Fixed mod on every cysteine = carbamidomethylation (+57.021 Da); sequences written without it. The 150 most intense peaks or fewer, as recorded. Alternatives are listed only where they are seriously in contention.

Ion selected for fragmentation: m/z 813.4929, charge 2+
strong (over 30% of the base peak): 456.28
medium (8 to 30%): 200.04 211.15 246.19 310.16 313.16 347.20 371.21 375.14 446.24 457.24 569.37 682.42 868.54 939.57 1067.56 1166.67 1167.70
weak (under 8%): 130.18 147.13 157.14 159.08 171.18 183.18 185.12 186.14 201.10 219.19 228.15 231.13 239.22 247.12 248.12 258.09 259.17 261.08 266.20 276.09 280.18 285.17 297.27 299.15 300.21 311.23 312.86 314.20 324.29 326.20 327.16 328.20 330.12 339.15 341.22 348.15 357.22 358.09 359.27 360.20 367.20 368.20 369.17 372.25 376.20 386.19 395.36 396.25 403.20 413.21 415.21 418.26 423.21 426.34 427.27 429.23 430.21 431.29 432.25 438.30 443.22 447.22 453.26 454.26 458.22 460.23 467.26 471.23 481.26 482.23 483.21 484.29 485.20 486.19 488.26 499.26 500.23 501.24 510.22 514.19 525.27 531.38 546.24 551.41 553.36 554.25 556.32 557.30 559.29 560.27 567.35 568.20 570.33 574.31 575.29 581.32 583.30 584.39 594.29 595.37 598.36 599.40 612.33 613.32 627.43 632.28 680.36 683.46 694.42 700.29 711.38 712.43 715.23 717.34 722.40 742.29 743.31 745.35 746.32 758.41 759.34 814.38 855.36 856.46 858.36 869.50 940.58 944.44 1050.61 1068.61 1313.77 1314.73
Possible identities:
1) IAQFVQAWLLPLVK: 0.99
Formula: C81H128N18O17; Calculated monoisotopic mass: 1624.9705 Da; Bond coverage: 12 of 13; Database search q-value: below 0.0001; Protein: DUF6603 domain-containing protein (Tery_1092, Q116W6); Organism: Trichodesmium erythraeum; Observed mass: 1624.971 Da; Residues whose order the peaks leave open: I1-A2
Matched peaks: y1 at 147.13, a2 at 157.14, Imm-W at 159.08, b2 at 185.12, y2-H2O at 228.15, y2 at 246.19, a3 at 285.17, b3 at 313.16, y3-H2O at 341.22, y3 at 359.27, a4 at 432.25, y4-H2O at 438.30, b4-NH3 at 443.22, y4 at 456.28, y4 M+1 at 457.24, b4 at 460.23, a5 at 531.38, y5-H2O at 551.41, b5 at 559.29, y5 at 569.37, y5 M+1 at 570.33, y6 at 682.42, y6 M+1 at 683.46, b7 at 758.41, y7 at 868.54, y7 M+1 at 869.50, y8 at 939.57, y8 M+1 at 940.58, b8 at 944.44, y9-NH3 at 1050.61, y9 at 1067.56, y9 M+1 at 1068.61, y10 at 1166.67, y10 M+1 at 1167.70, y11 at 1313.77, y11 M+1 at 1314.73

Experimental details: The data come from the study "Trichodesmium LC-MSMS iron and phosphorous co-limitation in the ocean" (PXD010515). Sample organism: Trichodesmium erythraeum IMS101. Sample conditions: strain: IMS101. Digestion was done with trypsin. The mass spectrometer used for acquisition was Orbitrap Fusion. Low-resolution MS/MS; allow 0.5 m/z on fragment masses.